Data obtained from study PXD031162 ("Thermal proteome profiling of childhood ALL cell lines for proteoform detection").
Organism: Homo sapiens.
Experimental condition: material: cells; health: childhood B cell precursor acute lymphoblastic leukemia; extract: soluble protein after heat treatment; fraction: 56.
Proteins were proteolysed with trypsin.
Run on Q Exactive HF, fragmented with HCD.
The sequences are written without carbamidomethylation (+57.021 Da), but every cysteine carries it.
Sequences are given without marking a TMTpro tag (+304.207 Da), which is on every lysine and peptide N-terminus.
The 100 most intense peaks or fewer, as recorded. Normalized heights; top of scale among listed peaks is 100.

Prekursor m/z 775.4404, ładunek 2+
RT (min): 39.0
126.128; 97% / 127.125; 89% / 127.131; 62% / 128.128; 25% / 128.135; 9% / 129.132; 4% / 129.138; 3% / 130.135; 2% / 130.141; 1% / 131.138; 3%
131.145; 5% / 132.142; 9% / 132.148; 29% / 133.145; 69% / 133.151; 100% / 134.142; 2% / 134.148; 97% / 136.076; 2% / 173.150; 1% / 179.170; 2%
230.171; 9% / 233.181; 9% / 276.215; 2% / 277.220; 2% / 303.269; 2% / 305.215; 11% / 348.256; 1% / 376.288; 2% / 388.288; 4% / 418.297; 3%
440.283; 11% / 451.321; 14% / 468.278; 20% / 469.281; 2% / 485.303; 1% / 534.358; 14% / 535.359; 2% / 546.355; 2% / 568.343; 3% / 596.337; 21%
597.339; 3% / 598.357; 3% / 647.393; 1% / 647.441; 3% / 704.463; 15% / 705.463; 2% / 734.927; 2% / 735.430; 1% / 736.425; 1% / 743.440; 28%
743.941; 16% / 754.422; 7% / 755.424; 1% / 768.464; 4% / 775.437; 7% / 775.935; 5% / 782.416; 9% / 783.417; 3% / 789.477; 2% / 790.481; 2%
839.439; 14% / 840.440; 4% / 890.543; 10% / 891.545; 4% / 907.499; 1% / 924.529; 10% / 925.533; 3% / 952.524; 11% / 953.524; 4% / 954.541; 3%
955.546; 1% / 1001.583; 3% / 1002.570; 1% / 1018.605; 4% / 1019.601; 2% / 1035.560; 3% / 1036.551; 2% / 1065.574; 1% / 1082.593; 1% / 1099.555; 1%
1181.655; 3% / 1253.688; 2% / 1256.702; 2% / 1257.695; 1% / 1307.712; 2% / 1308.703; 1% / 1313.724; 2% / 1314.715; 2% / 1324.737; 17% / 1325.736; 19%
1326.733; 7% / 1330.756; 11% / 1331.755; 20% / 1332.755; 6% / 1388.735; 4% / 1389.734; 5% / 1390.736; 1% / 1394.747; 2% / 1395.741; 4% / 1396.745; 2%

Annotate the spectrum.
y1 +K 451.321
y2 +M(ox) 598.357
y4 +GI 768.464
y5 +W 954.541
y6 +Q 1082.593
b1 +Y 468.278
b2 +Q 596.337
b3 +W 782.416
b4 +G 839.439
b5 +I 952.524
b6 +M(ox) 1099.555
y2-CH4SO 534.358
y3-CH4SO 647.441
y4-CH4SO 704.463
y5-CH4SO 890.543
y6-CH4SO 1018.605
y6-NH3 1065.574
b6-CH4SO 1035.560
a1 440.283
a2 568.343
a3 754.422
a5 924.529
prec-CH4SO²⁺ 743.440
prec²⁺ 775.437
imm Y 136.076
cleaved tag 305.215
reporter 126.128
reporter 127.125
reporter 127.131
reporter 128.128
reporter 128.135
reporter 129.132
reporter 129.138
reporter 130.135
reporter 130.141
reporter 131.138
reporter 131.145
reporter 132.142
reporter 132.148
reporter 133.145
reporter 133.151
reporter 134.142
reporter 134.148
b1 M+1 469.281
y2-CH4SO M+1 535.359
b2 M+1 597.339
y4-CH4SO M+1 705.463
prec-CH4SO²⁺ M+1 743.941
a3 M+1 755.424
prec²⁺ M+1 775.935
b3 M+1 783.417
b4 M+1 840.440
y5-CH4SO M+1 891.545
a5 M+1 925.533
b5 M+1 953.524
y5 M+1 955.546
y6-CH4SO M+1 1019.601

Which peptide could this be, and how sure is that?
YQWGIM(ox)K
Match probability: 0.99
Other possibilities: none

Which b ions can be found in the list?
b1, b2, b3, b4, b5 and b6.

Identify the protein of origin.
Leucine--tRNA ligase, cytoplasmic (LARS1, Q9P2J5), residues 156 to 162.

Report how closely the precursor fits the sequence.
The deviation from the calculated m/z of 775.4383 is +2.8 ppm.

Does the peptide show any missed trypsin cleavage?
No site was missed.